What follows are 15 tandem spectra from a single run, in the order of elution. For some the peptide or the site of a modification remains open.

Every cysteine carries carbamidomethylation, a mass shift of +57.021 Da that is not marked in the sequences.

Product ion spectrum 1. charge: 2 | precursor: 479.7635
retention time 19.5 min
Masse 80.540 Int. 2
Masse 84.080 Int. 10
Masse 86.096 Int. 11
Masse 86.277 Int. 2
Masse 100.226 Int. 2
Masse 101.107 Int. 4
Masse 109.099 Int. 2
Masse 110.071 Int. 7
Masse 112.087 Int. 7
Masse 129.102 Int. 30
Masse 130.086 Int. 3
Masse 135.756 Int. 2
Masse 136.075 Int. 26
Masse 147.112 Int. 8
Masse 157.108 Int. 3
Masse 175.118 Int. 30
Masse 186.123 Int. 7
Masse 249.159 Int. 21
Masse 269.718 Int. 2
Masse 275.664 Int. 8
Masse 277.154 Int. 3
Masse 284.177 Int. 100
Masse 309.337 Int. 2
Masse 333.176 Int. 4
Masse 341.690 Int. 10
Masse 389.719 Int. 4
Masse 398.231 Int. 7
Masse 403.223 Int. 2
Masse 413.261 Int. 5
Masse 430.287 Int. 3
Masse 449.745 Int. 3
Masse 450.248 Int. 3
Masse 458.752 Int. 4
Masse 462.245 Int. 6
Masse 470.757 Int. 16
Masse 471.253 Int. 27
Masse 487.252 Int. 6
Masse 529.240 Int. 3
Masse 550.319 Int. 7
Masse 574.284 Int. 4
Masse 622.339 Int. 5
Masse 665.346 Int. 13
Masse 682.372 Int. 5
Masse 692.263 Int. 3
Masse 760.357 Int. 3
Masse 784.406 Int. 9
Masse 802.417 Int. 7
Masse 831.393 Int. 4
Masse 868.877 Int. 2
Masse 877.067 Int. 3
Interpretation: YLDHVRR
Confidence in the match: 0.80
Ions assigned: 284.177 y4^2+, 175.118 y1, 471.253 parent-NH3^2+, 136.075 immonium Y, 249.159 a2, 470.757 parent-H2O^2+, 665.346 y5-NH3, 86.096 immonium L/I, 341.690 y5^2+, 784.406 b6, 275.664 y4-NH3^2+, 112.087 immonium R-NH3, 550.319 y4-NH3, 398.231 y6^2+, 110.071 immonium H, 413.261 y3-NH3, 682.372 y5, 333.176 y5-NH3^2+, 389.719 y6-NH3^2+, 529.240 b4, 277.154 b2, 430.287 y3, 157.108 y1-H2O

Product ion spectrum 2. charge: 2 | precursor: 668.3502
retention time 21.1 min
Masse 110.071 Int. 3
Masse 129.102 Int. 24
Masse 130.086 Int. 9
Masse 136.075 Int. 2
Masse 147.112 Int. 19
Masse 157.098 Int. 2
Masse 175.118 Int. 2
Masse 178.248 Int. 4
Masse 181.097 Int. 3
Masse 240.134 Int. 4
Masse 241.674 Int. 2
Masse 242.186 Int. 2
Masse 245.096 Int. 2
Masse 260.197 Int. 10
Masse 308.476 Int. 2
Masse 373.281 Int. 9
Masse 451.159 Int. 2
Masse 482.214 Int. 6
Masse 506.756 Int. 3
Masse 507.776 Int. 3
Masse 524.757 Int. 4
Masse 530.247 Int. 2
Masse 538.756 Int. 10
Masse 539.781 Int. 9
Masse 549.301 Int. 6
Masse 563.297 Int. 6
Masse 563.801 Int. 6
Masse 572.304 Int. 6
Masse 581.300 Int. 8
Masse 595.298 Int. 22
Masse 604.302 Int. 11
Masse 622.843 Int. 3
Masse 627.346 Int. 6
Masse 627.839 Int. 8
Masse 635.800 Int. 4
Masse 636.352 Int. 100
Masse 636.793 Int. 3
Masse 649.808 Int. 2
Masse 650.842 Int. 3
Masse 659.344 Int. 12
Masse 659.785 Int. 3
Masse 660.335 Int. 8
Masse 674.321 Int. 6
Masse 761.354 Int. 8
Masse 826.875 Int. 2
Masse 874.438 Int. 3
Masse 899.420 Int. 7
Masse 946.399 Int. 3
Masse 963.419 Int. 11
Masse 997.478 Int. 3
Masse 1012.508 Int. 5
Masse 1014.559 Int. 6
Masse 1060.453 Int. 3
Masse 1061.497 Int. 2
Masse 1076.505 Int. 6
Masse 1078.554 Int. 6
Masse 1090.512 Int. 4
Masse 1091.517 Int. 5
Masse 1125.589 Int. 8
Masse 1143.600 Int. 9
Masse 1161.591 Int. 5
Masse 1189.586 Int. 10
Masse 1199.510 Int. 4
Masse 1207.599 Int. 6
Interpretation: KEGM[Oxidation]TREDLLK
Confidence in the match: 0.80
Ions assigned: 636.352 parent-CH4SO^2+, 129.102 y1-H2O, 595.298 b10^2+, 147.112 y1, 659.344 parent-H2O^2+, 963.419 b8, 604.302 y10^2+, 1189.586 b10, 538.756 b9^2+, 260.197 y2, 130.086 y1-NH3, 373.281 y3, 539.781 y9^2+, 1143.600 y10-CH4SO, 1125.589 b10-CH4SO, 899.420 b8-CH4SO, 482.214 b8^2+, 1014.559 y9-CH4SO, 1207.599 y10, 572.304 y10-CH4SO^2+, 1078.554 y9, 1076.505 b9, 1012.508 b9-CH4SO, 1161.591 a10, 240.134 b2-H2O, 946.399 b8-NH3, 242.186 y2-H2O, 530.247 b9-NH3^2+
Probable co-eluting peptide: M[Oxidation]PSELSGGEQQR [z=2] - 175.118 y1, 245.096 b2, 674.321 y6, 761.354 y7, 874.438 y8, 1090.512 y10

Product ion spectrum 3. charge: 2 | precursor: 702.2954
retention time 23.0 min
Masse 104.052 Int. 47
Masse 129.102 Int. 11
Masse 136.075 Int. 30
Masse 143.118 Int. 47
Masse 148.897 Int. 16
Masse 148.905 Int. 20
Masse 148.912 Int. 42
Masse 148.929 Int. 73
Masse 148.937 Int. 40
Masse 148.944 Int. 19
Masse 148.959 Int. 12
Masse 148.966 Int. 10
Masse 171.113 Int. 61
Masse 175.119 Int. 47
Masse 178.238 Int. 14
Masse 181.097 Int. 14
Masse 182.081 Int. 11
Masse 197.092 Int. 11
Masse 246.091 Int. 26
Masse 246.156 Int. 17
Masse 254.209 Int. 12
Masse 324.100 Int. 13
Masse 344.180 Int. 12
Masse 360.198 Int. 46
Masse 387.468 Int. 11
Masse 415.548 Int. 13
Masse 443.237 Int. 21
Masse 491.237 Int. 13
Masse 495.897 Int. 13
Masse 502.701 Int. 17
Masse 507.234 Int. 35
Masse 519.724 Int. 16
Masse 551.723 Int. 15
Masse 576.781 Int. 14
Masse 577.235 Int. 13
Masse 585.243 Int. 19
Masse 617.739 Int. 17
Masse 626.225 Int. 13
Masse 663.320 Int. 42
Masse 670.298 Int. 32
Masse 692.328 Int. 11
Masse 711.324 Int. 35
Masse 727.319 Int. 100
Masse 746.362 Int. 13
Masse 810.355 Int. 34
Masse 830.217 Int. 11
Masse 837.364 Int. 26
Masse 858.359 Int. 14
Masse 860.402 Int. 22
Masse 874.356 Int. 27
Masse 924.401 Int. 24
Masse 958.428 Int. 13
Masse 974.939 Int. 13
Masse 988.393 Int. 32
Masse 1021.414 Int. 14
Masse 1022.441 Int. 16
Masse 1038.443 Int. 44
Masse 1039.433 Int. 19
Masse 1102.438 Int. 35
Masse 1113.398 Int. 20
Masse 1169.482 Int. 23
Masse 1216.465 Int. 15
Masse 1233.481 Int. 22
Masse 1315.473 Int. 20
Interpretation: VAMNNM[Oxidation]GYM[Oxidation]NAR
Confidence in the match: 0.95
Ions assigned: 727.319 y6, 171.113 b2, 104.052 immonium M, 143.118 a2, 175.119 y1, 360.198 y3, 1038.443 y9-CH4SO, 663.320 y6-CH4SO, 1102.438 y9, 507.234 y4, 810.355 y7-CH4SO, 988.393 y8, 670.298 y5, 136.075 immonium Y, 874.356 y7, 924.401 y8-CH4SO, 1169.482 y10-CH4SO, 1233.481 y10, 443.237 y4-CH4SO, 246.156 y2, 519.724 y9-CH4SO^2+, 551.723 y9^2+

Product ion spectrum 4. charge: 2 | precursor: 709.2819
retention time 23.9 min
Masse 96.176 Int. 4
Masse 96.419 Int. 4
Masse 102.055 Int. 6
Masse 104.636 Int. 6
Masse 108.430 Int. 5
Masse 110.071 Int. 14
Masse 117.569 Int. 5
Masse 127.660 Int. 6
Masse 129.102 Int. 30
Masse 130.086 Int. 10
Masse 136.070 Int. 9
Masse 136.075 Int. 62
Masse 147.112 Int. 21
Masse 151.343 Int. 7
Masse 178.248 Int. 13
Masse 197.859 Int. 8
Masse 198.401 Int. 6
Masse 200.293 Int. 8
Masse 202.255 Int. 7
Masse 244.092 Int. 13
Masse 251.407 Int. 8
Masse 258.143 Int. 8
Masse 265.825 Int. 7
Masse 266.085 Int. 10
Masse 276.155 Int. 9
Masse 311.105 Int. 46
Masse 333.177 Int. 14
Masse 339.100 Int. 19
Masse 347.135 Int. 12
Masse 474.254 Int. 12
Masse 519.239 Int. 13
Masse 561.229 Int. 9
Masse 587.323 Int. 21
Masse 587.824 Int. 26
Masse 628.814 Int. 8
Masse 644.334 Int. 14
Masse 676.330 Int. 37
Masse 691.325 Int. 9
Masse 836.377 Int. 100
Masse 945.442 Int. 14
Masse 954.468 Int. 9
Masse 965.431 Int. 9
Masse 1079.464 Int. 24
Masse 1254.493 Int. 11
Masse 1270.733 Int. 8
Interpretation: no reliable match

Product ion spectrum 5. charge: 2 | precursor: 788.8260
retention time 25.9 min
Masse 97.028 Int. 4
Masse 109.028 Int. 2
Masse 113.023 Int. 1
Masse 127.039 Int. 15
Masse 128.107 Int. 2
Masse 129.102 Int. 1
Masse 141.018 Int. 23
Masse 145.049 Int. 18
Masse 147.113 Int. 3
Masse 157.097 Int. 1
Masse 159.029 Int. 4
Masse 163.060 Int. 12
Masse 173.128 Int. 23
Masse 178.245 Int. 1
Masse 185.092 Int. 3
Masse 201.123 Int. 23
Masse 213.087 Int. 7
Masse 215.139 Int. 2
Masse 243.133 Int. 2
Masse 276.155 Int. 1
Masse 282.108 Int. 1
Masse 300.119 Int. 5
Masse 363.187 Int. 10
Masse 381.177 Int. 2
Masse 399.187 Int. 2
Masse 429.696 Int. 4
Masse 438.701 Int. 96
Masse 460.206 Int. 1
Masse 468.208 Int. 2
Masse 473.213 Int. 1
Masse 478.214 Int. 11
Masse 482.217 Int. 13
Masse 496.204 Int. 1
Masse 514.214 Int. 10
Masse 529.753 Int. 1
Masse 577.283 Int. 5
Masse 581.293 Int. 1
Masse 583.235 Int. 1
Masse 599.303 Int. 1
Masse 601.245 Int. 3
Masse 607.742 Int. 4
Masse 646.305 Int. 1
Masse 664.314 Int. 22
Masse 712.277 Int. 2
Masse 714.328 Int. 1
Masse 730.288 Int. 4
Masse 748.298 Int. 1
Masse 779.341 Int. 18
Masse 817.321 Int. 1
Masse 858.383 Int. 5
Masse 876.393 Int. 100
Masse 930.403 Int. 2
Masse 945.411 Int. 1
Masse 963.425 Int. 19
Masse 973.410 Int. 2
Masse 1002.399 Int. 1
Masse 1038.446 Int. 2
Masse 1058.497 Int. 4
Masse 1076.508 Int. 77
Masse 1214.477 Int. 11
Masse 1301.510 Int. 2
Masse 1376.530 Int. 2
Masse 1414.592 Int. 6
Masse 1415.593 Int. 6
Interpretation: unknown

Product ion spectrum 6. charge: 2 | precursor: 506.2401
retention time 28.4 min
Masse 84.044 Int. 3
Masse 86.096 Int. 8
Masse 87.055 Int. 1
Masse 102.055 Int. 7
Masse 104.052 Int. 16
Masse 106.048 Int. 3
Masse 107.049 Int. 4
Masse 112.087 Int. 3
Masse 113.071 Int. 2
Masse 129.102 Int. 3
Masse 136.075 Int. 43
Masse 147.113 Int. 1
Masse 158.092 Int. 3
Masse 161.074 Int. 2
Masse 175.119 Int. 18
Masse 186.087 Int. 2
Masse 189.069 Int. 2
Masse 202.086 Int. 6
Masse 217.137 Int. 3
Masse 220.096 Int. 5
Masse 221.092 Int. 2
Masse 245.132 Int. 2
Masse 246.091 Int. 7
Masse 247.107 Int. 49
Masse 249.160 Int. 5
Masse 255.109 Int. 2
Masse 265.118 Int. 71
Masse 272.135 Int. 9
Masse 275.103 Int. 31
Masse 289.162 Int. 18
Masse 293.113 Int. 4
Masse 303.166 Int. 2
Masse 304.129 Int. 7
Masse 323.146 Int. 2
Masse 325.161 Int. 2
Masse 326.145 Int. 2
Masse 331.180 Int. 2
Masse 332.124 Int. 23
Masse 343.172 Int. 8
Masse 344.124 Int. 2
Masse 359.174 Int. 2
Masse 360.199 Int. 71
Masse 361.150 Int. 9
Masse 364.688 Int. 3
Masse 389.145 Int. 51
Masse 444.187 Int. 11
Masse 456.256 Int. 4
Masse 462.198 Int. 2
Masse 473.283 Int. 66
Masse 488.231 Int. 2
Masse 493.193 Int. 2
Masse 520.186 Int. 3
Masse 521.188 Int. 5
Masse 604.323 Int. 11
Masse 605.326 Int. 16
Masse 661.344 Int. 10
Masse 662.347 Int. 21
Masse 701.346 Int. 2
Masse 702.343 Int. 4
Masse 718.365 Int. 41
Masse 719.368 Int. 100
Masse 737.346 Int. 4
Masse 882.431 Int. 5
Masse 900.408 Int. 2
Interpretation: not identified
Several fragments fit a peptide of similar m/z: EYGGMLANR [z=2] - 175.119 y1, 289.162 y2, 293.113 b2, 360.199 y3, 473.283 y4, 604.323 y5, 661.344 y6, 718.365 y7

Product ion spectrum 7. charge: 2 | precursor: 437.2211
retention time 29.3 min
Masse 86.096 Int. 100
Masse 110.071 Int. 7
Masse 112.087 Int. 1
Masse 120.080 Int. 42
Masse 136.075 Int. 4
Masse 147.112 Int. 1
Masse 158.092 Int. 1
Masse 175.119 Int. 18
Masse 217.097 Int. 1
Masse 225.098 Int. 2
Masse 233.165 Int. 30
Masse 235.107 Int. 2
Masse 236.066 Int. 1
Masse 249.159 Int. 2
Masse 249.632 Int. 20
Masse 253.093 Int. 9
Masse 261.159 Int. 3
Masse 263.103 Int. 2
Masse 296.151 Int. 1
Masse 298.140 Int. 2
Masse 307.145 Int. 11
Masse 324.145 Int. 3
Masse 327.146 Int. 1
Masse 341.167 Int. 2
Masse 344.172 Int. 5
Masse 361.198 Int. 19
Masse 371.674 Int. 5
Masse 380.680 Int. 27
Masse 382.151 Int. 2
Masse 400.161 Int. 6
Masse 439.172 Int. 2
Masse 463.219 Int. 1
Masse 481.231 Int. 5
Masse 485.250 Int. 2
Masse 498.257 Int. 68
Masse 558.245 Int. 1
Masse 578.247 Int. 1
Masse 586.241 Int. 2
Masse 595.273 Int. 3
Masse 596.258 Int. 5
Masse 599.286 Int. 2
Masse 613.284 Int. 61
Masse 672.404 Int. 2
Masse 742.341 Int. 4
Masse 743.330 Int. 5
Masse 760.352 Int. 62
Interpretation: unknown

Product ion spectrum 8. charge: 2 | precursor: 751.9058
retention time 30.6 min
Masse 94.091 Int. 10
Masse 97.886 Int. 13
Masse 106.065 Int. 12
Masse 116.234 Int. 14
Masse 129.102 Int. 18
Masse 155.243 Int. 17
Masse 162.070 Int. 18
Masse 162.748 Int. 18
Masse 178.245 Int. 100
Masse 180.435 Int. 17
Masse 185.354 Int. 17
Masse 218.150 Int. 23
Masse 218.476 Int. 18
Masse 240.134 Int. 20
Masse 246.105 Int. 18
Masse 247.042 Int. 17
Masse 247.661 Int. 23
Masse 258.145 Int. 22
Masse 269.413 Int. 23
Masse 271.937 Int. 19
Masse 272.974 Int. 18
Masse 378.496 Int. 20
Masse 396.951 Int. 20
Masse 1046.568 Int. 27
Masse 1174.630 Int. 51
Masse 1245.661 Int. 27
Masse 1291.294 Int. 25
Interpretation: GSIAGAELITKEDAK
Confidence in the match: 0.90
Ions assigned: 1174.630 y11, 1245.661 y12, 1046.568 y9, 218.150 y2, 258.145 b3, 240.134 b3-H2O, 129.102 y1-H2O

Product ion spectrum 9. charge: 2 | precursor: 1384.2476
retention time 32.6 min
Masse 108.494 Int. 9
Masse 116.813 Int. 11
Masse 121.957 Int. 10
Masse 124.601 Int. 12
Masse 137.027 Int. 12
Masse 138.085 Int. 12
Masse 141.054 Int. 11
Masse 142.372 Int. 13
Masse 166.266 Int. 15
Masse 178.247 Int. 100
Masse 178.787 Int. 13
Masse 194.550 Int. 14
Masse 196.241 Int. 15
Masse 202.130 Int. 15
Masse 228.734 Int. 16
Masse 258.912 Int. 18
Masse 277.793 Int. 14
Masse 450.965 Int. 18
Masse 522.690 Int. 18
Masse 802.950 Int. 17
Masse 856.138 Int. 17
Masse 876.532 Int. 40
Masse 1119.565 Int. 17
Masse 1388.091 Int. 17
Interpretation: no confident match

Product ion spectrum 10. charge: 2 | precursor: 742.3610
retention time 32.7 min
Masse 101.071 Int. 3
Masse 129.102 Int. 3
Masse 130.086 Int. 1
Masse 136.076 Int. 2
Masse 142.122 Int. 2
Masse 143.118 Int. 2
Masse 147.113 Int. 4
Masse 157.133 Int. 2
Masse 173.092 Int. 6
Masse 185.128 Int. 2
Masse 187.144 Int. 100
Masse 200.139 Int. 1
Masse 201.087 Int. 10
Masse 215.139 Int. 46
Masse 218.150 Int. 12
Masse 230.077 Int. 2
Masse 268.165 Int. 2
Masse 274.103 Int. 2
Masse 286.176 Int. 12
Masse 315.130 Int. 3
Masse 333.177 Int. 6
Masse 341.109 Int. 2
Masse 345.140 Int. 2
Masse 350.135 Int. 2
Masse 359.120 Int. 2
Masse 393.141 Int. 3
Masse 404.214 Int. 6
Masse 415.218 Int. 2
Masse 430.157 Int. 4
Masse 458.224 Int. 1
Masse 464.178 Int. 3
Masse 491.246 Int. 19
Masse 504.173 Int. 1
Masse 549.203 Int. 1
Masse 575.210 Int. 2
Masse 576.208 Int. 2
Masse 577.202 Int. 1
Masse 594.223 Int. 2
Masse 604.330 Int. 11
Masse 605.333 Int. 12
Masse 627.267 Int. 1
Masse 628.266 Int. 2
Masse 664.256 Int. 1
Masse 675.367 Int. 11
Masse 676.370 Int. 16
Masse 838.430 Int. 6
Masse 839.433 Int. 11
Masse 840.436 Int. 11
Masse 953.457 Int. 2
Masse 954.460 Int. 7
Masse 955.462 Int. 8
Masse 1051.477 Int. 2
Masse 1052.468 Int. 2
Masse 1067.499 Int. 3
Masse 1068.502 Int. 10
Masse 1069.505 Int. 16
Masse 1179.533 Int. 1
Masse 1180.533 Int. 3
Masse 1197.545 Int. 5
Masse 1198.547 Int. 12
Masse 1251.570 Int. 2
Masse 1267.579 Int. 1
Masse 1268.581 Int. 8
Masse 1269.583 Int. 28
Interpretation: unidentified
Several fragments fit a peptide of similar m/z: TLAENDYALSADAK [z=2] - 147.113 y1, 215.139 b2, 218.150 y2, 286.176 b3, 333.177 y3, 404.214 y4, 415.218 b4, 491.246 y5, 604.330 y6, 675.367 y7, 838.430 y8, 953.457 y9, 1067.499 y10, 1267.579 y12

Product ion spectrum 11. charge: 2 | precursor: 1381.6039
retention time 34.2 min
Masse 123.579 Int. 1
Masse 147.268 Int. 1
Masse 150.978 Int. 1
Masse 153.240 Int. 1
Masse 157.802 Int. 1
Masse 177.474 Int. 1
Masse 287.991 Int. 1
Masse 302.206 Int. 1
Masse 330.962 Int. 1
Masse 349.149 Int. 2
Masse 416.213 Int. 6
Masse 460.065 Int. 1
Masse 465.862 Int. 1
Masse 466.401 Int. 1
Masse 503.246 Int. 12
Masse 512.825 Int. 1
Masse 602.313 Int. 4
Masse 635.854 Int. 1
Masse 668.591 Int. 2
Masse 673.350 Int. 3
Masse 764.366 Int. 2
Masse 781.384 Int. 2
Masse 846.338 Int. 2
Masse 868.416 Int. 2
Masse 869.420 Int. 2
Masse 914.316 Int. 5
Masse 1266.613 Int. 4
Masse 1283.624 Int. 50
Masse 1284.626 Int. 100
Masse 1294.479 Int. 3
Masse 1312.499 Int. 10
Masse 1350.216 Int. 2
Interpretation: unassigned

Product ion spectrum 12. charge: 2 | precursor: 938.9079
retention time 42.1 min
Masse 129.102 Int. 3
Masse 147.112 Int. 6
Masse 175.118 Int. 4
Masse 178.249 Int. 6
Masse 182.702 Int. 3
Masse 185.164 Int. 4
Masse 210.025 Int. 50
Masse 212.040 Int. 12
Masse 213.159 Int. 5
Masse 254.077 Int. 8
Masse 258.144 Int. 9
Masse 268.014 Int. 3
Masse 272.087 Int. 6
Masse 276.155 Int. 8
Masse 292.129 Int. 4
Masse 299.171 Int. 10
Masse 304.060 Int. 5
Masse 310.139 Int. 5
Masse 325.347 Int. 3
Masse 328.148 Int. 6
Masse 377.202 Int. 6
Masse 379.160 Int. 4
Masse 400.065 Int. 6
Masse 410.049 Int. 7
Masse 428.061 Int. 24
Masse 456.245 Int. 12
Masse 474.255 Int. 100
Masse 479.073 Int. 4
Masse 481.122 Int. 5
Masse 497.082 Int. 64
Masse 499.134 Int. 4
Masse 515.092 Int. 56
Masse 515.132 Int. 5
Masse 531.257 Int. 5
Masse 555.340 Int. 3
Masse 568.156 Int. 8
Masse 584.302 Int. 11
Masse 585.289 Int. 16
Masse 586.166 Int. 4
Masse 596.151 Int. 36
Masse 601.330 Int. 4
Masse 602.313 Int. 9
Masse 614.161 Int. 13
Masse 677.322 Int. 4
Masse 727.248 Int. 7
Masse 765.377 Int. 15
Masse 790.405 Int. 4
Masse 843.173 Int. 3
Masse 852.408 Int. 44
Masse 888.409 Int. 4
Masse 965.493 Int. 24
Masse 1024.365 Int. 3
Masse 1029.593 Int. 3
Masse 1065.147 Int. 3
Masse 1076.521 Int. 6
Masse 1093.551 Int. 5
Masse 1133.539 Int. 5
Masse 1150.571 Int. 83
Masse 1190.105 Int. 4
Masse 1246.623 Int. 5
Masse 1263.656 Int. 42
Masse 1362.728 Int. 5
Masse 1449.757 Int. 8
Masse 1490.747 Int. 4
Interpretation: unassigned

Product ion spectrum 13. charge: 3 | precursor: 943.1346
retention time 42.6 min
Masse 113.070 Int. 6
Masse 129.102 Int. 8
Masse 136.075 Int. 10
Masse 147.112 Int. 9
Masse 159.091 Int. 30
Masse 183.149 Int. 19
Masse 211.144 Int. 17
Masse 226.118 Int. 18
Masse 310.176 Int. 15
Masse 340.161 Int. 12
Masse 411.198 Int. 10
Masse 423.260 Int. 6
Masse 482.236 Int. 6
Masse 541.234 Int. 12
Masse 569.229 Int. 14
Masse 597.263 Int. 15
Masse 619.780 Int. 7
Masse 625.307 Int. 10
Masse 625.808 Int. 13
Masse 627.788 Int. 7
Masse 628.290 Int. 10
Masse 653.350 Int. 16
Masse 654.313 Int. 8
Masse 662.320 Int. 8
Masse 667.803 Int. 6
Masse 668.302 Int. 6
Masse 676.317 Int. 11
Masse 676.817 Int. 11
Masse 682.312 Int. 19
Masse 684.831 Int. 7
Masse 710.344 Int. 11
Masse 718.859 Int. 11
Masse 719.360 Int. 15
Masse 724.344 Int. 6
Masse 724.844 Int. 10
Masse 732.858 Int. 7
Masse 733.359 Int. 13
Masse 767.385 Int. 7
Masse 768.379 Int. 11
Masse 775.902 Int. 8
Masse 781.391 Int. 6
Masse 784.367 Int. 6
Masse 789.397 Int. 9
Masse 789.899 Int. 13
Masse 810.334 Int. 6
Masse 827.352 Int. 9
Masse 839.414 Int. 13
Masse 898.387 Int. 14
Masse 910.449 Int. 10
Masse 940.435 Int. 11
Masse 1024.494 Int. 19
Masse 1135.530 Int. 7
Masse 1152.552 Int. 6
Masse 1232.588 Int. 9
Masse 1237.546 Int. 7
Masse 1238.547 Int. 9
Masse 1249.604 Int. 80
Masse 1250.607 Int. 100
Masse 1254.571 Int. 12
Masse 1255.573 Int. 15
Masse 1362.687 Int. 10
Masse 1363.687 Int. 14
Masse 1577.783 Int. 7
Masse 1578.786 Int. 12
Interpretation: no reliable match
Several fragments fit a peptide of similar m/z: GMWGHLTDKNNPLLPQNAADTELYK [z=3] - 147.112 y1, 310.176 y2, 423.260 y3, 569.229 b5, 653.350 y5, 682.312 b6, 768.379 y6, 839.414 y7, 898.387 b8, 910.449 y8, 1024.494 y9, 1152.552 y10, 1249.604 y11, 1254.571 b11, 1362.687 y12, 1577.783 b14

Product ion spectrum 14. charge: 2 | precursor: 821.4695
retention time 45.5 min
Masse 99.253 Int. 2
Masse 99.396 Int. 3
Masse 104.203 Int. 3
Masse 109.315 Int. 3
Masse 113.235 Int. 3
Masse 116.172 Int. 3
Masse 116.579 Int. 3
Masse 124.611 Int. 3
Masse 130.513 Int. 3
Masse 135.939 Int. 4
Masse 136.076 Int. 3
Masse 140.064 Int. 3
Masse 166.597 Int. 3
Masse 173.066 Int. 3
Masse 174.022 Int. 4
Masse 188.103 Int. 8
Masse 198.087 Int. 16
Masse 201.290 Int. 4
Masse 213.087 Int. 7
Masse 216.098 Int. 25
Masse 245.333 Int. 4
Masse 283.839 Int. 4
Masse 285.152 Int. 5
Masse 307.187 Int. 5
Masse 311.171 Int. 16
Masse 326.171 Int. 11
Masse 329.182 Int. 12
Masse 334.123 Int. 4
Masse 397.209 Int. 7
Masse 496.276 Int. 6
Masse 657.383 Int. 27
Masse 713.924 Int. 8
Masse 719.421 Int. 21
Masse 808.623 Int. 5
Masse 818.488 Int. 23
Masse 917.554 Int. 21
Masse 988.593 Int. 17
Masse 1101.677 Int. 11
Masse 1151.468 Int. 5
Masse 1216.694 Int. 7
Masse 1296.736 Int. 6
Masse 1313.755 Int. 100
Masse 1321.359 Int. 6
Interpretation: unassigned

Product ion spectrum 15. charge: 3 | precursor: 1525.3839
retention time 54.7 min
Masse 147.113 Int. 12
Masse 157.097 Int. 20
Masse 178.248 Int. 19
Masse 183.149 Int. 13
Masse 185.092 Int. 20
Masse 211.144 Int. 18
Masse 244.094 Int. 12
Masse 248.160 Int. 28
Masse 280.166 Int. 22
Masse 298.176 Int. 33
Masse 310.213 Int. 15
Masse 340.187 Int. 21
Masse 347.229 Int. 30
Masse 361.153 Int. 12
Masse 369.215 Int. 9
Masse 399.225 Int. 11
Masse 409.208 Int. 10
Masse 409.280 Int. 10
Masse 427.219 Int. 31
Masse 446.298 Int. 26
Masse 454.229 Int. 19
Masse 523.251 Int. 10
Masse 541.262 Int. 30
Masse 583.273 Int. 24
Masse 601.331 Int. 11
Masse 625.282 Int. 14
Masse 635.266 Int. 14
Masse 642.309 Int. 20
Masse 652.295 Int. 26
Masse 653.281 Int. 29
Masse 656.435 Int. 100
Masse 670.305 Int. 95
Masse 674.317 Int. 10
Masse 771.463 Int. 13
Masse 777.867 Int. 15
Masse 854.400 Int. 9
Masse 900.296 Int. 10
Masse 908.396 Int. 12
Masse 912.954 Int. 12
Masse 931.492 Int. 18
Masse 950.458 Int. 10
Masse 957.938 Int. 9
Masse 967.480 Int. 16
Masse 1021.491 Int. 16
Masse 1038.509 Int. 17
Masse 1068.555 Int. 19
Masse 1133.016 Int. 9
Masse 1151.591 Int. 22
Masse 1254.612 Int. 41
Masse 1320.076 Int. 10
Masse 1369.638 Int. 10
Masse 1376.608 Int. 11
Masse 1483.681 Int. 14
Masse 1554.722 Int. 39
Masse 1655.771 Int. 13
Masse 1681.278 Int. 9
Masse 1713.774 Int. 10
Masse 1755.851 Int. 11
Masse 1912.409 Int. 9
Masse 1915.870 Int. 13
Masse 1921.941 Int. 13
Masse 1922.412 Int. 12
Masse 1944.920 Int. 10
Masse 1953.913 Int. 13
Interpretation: none found

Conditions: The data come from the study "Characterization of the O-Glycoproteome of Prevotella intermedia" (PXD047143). The sample was obtained from Prevotella intermedia ATCC 25611 = DSM 20706. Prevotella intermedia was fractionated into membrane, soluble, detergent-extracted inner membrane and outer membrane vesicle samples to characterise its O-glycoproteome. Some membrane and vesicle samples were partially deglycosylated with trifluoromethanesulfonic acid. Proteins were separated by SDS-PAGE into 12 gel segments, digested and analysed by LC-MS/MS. Conditions of this sample: strain: ATCC 25611. Digestion protease: trypsin. Instrument | Orbitrap Fusion Lumos.